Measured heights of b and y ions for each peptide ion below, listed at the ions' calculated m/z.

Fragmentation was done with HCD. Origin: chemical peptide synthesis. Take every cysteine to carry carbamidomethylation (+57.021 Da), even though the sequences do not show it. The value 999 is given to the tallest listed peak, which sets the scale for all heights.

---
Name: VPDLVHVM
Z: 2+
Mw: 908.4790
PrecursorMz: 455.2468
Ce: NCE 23
peakList:
  - [150.0583, 30, "y1"]
  - [197.1284, 50, "b2"]
  - [249.1267, 50, "y2"]
  - [331.1870, 60, "b6^2"]
  - [380.7213, 80, "b7^2"]
  - [386.1856, 20, "y3"]
  - [405.7126, 999, "y7^2"]
  - [485.2541, 20, "y4"]
  - [598.3381, 40, "y5"]
  - [661.3668, 100, "b6"]
  - [713.3651, 140, "y6"]
  - [810.4178, 210, "y7"]

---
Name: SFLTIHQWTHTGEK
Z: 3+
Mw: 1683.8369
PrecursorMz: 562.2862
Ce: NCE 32
peakList:
  - [147.1128, 119, "y1"]
  - [235.1077, 571, "b2"]
  - [276.1554, 24, "y2"]
  - [333.1768, 143, "y3"]
  - [348.1918, 71, "b3"]
  - [434.2245, 238, "y4"]
  - [562.2676, 999, "y9^2"]
  - [571.2834, 166, "y5"]
  - [618.8096, 262, "y10^2"]
  - [669.3335, 642, "y11^2"]
  - [672.3311, 190, "y6"]
  - [725.8755, 999, "y12^2"]
  - [799.4097, 48, "y13^2"]
  - [858.4105, 404, "y7"]
  - [986.4690, 309, "y8"]
  - [1123.5280, 214, "y9"]

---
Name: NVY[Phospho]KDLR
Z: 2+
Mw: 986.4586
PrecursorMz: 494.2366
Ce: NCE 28
peakList:
  - [175.1190, 90, "y1"]
  - [214.1186, 140, "b2"]
  - [288.2030, 999, "y2"]
  - [387.6809, 230, "y5^2"]
  - [403.2299, 100, "y3"]
  - [437.2151, 300, "y6^2"]
  - [457.1483, 60, "b3"]
  - [531.3250, 120, "y4"]
  - [585.2432, 20, "b4"]
  - [700.2702, 350, "b5"]
  - [774.3546, 749, "y5"]
  - [813.3542, 10, "b6"]
  - [873.4230, 40, "y6"]

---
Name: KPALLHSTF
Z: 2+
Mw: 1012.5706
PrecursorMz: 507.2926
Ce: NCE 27
peakList:
  - [166.0863, 289, "y1"]
  - [226.1550, 180, "b2"]
  - [267.1339, 505, "y2"]
  - [297.1921, 60, "b3"]
  - [330.7132, 385, "b6^2"]
  - [354.1660, 156, "y3"]
  - [374.2292, 554, "b7^2"]
  - [410.2762, 169, "b4"]
  - [424.7531, 831, "b8^2"]
  - [443.2451, 686, "y8^2"]
  - [491.2249, 445, "y4"]
  - [523.3602, 301, "b5"]
  - [604.3090, 217, "y5"]
  - [660.4191, 554, "b6"]
  - [717.3930, 120, "y6"]
  - [747.4512, 265, "b7"]
  - [788.4301, 265, "y7"]
  - [848.4988, 48, "b8"]
  - [885.4828, 999, "y8"]

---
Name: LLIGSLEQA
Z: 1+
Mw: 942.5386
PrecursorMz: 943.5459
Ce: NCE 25
peakList:
  - [218.1135, 340, "y2"]
  - [227.1754, 200, "b2"]
  - [340.2595, 90, "b3"]
  - [347.1561, 170, "y3"]
  - [397.2809, 80, "b4"]
  - [460.2402, 190, "y4"]
  - [484.3130, 629, "b5"]
  - [547.2722, 150, "y5"]
  - [597.3970, 599, "b6"]
  - [604.2937, 509, "y6"]
  - [717.3777, 909, "y7"]
  - [726.4396, 999, "b7"]
  - [830.4618, 50, "y8"]
  - [854.4982, 809, "b8"]